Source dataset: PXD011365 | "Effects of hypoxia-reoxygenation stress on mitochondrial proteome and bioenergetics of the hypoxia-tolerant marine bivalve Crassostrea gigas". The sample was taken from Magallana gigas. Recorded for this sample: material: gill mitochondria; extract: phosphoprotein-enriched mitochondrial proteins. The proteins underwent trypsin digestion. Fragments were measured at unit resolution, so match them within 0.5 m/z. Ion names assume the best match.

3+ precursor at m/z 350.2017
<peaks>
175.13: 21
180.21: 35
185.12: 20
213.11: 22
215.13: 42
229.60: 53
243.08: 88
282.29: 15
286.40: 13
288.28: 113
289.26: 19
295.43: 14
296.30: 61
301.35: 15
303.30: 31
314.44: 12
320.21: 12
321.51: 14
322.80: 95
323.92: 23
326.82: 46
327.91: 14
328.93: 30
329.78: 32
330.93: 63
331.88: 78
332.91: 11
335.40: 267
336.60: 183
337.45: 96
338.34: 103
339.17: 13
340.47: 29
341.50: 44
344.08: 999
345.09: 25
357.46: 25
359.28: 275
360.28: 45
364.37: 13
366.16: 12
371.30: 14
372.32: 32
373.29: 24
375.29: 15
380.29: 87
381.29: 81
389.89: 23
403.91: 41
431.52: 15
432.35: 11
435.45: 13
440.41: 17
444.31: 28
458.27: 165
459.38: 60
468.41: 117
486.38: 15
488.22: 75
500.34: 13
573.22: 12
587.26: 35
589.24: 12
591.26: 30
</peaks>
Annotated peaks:
y1 175.13
y2 288.28
y4 444.31
y6^2 335.40
y7^2 403.91
y8^2 468.41
b2 243.08
b3 380.29
b5^2 303.30
b6-18^2 322.80
p-18^3 344.08
Match: LEHPQGVLR (0.99)
Formula: C46H77N15O13
Calculated mass: 1047.5825 Da
Precursor mass error: +0.7 ppm
Matched intensity: 47%
Cleavages seen: 6 of 8
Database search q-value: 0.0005
Measured neutral mass: 1047.583 Da